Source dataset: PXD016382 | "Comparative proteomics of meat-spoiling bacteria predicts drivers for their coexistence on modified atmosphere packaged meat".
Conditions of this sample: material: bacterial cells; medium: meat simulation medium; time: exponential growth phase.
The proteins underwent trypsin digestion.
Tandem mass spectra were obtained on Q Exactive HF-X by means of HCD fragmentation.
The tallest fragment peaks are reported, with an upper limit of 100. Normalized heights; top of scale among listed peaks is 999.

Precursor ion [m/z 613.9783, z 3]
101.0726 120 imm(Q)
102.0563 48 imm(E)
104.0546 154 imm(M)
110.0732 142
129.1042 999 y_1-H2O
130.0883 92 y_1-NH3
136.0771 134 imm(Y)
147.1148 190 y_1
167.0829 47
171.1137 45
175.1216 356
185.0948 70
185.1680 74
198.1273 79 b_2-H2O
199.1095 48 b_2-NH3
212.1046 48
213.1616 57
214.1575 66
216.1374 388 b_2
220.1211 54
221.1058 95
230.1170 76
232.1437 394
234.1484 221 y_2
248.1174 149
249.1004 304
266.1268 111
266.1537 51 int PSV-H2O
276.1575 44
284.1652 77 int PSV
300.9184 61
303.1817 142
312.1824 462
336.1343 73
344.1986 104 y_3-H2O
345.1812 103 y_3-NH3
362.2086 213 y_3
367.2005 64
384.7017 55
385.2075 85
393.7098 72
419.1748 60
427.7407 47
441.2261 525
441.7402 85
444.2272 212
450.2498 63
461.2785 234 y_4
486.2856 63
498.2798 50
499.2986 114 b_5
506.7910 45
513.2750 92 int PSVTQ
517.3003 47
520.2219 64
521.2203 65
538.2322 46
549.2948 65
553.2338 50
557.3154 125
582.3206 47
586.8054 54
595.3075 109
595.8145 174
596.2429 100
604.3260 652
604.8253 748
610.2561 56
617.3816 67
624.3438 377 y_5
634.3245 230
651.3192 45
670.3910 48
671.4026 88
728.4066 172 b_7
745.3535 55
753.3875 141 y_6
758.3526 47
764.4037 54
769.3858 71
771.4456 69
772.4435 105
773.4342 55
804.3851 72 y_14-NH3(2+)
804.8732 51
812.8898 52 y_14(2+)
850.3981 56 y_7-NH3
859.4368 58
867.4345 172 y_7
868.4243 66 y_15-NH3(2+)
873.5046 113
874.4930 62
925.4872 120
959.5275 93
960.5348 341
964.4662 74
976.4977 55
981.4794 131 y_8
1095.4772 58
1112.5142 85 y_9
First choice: SKPSVTQMNNEYVQSK (high, 99%)
PTMs: none
Molecular formula: C77H126N22O28S
Mass error: +16.2 ppm
Bonds covered: 11 of 15
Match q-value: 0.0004
Source protein: Putative septum formation initiator DivIC (BTBSAS_60011, A0A1D2M0B4)
Position in protein: 4-19
Taxon: Brochothrix thermosphacta
Neutral mass: 1838.913 Da
Order not shown by the fragments: S1-K2, P3-V5, T6-Q7
Probable co-eluting peptide: QHSTTILPDGR [z=2] - 175.1216 -> y_1 | 232.1437 -> y_2 | 266.1268 -> b_2 | 444.2272 -> y_4 | 557.3154 -> y_5 | 771.4456 -> y_7 | 959.5275 -> y_9